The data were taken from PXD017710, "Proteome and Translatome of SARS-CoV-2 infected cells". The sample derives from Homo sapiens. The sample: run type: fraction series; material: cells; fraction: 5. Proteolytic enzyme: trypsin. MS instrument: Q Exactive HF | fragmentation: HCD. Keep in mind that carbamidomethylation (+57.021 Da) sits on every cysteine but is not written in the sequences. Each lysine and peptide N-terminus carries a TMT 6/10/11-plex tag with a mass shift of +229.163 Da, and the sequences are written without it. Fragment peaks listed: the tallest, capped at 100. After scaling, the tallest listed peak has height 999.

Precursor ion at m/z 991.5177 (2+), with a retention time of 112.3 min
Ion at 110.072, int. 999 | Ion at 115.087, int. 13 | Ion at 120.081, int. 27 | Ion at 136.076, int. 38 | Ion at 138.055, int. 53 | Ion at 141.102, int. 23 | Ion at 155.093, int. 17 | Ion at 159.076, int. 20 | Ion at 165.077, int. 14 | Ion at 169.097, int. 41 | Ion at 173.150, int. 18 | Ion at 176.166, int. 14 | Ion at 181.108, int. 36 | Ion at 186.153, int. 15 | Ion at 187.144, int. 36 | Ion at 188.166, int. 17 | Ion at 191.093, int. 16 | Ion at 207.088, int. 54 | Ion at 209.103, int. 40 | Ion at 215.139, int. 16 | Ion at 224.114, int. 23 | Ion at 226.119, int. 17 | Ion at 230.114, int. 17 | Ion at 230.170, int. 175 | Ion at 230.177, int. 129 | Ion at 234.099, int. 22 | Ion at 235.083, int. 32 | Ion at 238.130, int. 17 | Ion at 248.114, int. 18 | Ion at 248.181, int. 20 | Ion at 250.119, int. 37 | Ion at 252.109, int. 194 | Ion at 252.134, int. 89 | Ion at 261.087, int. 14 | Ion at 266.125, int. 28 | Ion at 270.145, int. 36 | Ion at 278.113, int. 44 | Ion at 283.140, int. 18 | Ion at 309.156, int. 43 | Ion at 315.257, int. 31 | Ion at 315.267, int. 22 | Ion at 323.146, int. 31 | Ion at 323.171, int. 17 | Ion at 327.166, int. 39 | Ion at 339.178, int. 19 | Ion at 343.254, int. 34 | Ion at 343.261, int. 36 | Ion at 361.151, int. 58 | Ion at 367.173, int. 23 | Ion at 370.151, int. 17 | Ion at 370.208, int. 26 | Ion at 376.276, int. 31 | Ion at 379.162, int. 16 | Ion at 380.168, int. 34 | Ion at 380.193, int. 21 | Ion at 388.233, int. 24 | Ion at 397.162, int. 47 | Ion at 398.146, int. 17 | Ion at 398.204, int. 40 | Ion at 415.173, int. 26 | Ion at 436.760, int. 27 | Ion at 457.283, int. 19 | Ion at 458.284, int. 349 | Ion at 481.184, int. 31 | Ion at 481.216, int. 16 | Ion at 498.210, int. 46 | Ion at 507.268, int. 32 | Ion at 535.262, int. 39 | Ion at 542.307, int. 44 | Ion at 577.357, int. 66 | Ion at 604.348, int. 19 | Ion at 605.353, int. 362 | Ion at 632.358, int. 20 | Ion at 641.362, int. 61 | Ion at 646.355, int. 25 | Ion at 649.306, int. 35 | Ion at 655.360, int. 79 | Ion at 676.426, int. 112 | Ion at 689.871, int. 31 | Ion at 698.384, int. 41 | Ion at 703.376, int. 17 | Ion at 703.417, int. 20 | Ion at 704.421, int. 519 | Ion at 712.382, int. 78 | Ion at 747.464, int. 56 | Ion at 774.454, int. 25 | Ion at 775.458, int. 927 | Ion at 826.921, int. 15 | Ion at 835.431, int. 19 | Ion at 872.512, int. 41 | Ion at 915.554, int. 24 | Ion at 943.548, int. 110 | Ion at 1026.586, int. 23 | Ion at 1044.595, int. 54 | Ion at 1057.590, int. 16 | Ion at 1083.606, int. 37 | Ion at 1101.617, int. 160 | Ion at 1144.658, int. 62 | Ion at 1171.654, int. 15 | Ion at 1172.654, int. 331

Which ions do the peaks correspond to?
b1 = 343.254, b2 = 458.284, b3 = 605.353, b4 = 704.421, b5 = 775.458, b6 = 872.512, b7 = 943.548, b8 = 1044.595, b9 = 1101.617, b10 = 1172.654, b11(2+) = 655.360, b12(2+) = 712.382, b8-H2O = 1026.586, b9-H2O = 1083.606, b11-H2O(2+) = 646.355, b12-H2O(2+) = 703.376, b14-H2O(2+) = 835.431, a1 = 315.257, a3 = 577.357, a4 = 676.426, a5 = 747.464, a7 = 915.554, a10 = 1144.658, internal-AP-CO = 141.102, internal-TG = 159.076, internal-AP = 169.097, internal-AH-CO = 181.108, internal-TL-CO = 187.144, internal-AH = 209.103, internal-TL = 215.139, internal-HN-CO = 224.114, internal-ATG = 230.114, internal-NY-CO = 250.119, internal-HN = 252.109, internal-PAT-H2O = 252.134, internal-GAH = 266.125, internal-PAT = 270.145, internal-NY = 278.113, internal-AHN = 323.146, internal-PATG = 327.166, internal-NYT-H2O = 361.151, internal-TGAH = 367.173, internal-NYT = 379.162, internal-GAHN = 380.168, internal-PATGA = 398.204, internal-HNY = 415.173, internal-PATGAH = 535.262, immonium H = 110.072, immonium F = 120.081, immonium Y = 136.076, tag ion = 230.170

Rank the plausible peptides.
* LDFVAPATGAHNYTLY, 99%

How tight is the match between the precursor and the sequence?
Calc. m/z 991.5147, error +3.0 ppm.

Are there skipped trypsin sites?
Missed sites: 0.

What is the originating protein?
U5 small nuclear ribonucleoprotein 200 kDa helicase (SNRNP200, O75643), residues 2092 to 2107.